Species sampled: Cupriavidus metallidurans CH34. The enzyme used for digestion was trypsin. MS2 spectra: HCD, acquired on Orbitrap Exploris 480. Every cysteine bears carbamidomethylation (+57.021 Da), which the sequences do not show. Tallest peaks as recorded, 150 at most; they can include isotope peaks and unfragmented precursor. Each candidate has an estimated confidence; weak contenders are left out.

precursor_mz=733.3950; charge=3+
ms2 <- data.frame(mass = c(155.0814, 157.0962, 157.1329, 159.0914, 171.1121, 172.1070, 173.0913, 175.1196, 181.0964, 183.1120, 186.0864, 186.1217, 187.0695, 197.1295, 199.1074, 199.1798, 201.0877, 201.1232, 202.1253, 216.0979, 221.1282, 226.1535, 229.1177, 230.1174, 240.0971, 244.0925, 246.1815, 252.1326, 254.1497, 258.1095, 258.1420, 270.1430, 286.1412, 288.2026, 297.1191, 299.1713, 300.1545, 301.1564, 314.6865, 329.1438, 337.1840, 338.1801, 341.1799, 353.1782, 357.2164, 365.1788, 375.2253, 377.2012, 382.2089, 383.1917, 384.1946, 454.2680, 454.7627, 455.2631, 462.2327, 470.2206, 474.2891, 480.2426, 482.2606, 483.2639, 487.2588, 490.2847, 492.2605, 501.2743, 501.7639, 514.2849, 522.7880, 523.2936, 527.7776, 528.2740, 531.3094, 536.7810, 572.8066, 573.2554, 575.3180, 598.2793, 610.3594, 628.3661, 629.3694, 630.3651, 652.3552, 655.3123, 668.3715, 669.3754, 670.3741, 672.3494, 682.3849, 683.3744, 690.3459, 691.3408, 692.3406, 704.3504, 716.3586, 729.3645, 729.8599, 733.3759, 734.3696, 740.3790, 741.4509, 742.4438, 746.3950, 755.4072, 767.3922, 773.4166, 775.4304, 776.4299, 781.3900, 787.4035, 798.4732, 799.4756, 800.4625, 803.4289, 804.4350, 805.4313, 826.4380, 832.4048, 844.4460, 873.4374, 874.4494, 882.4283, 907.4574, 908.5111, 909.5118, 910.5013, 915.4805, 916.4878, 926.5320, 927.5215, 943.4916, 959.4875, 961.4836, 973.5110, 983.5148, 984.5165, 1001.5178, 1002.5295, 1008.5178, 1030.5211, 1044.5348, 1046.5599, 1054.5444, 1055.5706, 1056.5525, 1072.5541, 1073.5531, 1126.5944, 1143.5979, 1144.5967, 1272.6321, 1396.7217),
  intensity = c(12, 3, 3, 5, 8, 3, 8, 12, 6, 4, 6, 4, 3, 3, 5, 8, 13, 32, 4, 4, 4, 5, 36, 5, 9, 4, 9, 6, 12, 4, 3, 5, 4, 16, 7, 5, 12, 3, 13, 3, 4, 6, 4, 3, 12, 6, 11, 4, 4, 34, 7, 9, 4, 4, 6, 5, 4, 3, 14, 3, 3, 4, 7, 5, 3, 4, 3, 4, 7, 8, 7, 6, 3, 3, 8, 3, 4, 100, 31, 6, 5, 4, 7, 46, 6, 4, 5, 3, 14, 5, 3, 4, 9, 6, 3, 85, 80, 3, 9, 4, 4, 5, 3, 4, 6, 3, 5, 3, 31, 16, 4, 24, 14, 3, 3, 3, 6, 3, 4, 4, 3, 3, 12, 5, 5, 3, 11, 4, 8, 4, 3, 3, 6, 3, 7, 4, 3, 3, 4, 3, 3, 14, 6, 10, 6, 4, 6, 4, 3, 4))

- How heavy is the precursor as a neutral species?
  The neutral mass is 2197.163 Da, from (m/z − 1.00728) × 3.

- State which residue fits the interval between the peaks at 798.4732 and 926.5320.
  Here the gap is 128.0588, a match for glutamine (Q) with its residue mass of 128.0586.

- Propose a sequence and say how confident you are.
  VEAFKDIPTAAEQGLPGVEVK (very high, 99%)

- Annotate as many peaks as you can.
  int(PG) at 155.0814, int(GV) at 157.0962, int(GL) at 171.1121, int(TA) at 173.0913, int(PT-H2O) at 181.0964, int(QG) at 186.0864, int(PT) at 199.1074, int(EA) at 201.0877, a2 at 201.1232, a2 M+1 at 202.1253, b2 at 229.1177, int(EQ-H2O) at 240.0971, y2 at 246.1815, int(PTA-H2O) at 252.1326, int(PGV) at 254.1497, int(EQ) at 258.1095, int(PTA) at 270.1430, int(GVE) at 286.1412, int(QGL) at 299.1713, b3 at 300.1545, b3 M+1 at 301.1564, y6²⁺ at 314.6865, int(AEQ) at 329.1438, int(PTAA) at 341.1799, y3-H2O at 357.2164, y3 at 375.2253, int(PGVE) at 383.1917, int(PGVE) M+1 at 384.1946, int(KDIP) at 454.2680, y9-H2O²⁺ at 454.7627, y9-H2O²⁺ M+1 at 455.2631, int(AFKD) at 462.2327, int(PTAAE) at 470.2206, y4 at 474.2891, int(PGVEV) at 482.2606, int(PGVEV) M+1 at 483.2639, b9-H2O²⁺ at 492.2605, b9²⁺ at 501.2743, y5-NH3 at 514.2849, b10-H2O²⁺ at 527.7776, b10-NH3²⁺ at 528.2740, y5 at 531.3094, b10²⁺ at 536.7810, b5 at 575.3180, int(PTAAEQ) at 598.2793, y6-H2O at 610.3594, y6 at 628.3661, y6 M+1 at 629.3694, b6 at 690.3459, b14²⁺ at 729.3645, b14²⁺ M+1 at 729.8599, y7 at 741.4509, y15-NH3²⁺ at 746.3950, a7 at 775.4304, a7 M+1 at 776.4299, y8 at 798.4732, y8 M+1 at 799.4756, b7 at 803.4289, b7 M+1 at 804.4350, b7 M+2 at 805.4313, y9-H2O at 908.5111, y9-NH3 at 909.5118, y9 at 926.5320, b9-H2O at 983.5148, b9-H2O M+1 at 984.5165, b9 at 1001.5178, b9 M+1 at 1002.5295, b10-H2O at 1054.5444, y10 at 1055.5706, b10 at 1072.5541, b10 M+1 at 1073.5531, y11 at 1126.5944, b11 at 1143.5979, b11 M+1 at 1144.5967, b12 at 1272.6321

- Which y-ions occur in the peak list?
  y2, y3, y4, y5, y6, y7, y8, y9, y10 and y11.

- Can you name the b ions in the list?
  b2, b3, b5, b6, b7, b9, b10, b11, b12 and b14.